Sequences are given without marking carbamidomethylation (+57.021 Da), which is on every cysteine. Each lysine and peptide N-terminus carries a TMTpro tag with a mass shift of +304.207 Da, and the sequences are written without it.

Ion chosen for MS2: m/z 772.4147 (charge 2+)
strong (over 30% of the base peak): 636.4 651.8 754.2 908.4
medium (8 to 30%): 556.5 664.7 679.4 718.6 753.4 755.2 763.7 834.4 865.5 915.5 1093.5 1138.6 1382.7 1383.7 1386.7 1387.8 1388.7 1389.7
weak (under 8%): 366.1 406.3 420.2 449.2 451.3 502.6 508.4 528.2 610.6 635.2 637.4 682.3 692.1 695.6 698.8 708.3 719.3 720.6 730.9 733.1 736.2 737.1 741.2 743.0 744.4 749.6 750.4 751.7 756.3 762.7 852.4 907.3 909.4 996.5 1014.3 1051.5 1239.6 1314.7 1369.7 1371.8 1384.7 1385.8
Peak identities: b(1) (406.3), y(1) (451.3), y(3) (636.4), y(3) isotope (637.4), b(4) (679.4), precursor-H2O++ (763.7), y(5) (865.5), b(6) (908.4), b(6) isotope (909.4), y(7) (1051.5), b(8) (1093.5), y(8) (1138.6)
Best candidate: TSGENDGQK
Reliability: 99%
Modifications: only the fixed ones | Molecular formula: C51[13C]14H108N14[15N]4O24 | Monoisotopic mass: 1542.8135 Da | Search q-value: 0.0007 | Precursor neutral mass: 1542.815 Da

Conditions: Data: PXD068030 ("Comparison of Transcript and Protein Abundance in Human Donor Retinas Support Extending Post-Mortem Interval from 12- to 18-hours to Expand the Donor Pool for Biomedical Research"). Origin (species): Homo sapiens. The peptides result from digestion with trypsin. Spectra were recorded on Orbitrap Eclipse using CID fragmentation. Fragment tolerance: 0.5 m/z.